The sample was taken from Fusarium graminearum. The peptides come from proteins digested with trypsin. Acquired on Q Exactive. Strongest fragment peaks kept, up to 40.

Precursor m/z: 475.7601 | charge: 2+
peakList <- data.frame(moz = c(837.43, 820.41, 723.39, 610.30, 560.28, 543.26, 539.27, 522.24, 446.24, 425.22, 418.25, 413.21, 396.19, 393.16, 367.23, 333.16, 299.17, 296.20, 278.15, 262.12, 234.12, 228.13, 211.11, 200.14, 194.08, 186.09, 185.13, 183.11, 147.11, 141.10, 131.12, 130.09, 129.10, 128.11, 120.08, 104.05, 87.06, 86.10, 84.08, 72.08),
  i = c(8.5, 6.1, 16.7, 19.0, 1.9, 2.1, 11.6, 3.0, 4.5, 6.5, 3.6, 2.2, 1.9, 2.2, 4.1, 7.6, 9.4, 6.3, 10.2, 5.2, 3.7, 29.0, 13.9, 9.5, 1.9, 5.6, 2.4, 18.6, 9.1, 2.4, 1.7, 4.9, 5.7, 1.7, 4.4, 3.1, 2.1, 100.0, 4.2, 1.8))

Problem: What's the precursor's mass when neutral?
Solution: It is 949.506 Da, since (m/z − 1.00728) × 2 gives that value.

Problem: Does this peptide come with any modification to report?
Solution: Negative.

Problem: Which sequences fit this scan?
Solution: {"LNLANFMK": 0.99}

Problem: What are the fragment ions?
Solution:
| m/z | ion |
|---|---|
| 84.08 | imm. K-NH3 |
| 86.10 | imm. L/I |
| 87.06 | imm. N |
| 104.05 | imm. M |
| 120.08 | imm. F |
| 129.10 | y(1)-H2O |
| 130.09 | y(1)-NH3 |
| 147.11 | y(1) |
| 185.13 | internal-LA |
| 186.09 | internal-AN |
| 200.14 | a(2) |
| 211.11 | b(2)-NH3 |
| 228.13 | b(2) |
| 234.12 | internal-NF-CO |
| 262.12 | internal-NF |
| 278.15 | y(2) |
| 299.17 | internal-NLA |
| 333.16 | internal-ANF |
| 393.16 | internal-NFM |
| 413.21 | internal-NLAN |
| 425.22 | y(3) |
| 446.24 | internal-LANF |
| 522.24 | y(4)-NH3 |
| 539.27 | y(4) |
| 610.30 | y(5) |
| 723.39 | y(6) |
| 820.41 | y(7)-NH3 |
| 837.43 | y(7) |

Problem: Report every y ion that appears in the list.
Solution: y1, y2, y3, y4, y5, y6 and y7.

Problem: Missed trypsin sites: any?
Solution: No.

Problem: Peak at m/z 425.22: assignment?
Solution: The peak at m/z 425.22 belongs to y(3), i.e. the last 3 residues (FMK), charge 1+.